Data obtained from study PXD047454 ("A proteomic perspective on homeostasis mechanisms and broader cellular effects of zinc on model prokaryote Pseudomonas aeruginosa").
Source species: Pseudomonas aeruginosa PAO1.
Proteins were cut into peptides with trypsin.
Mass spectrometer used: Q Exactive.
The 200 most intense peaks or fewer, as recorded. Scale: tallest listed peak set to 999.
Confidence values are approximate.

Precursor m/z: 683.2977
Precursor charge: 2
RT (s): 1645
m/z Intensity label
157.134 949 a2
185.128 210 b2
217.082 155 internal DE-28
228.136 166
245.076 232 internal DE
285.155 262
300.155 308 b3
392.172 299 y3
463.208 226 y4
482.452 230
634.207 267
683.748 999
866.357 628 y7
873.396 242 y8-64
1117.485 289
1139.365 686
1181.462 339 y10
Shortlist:
- AIDEAQQM[Oxidation]AGC[Carbamidomethyl]R (fairly high, 90%)
Modified residues: oxidation on M8 and carbamidomethylation on C11 | Molecular formula: C52H88N18O21S2 | Theoretical neutral mass: 1364.5813 Da | Precursor error: -0.3 ppm | Intensity explained: 55% | Bond coverage: 5 of 11 | Source protein: Cell division protein FtsA (ftsA, P47203) | Location: 64-75 | Organism: Pseudomonas aeruginosa | Order not fixed by the main ion series: A1-I2, E4-A5, Q6-M8, G10-R12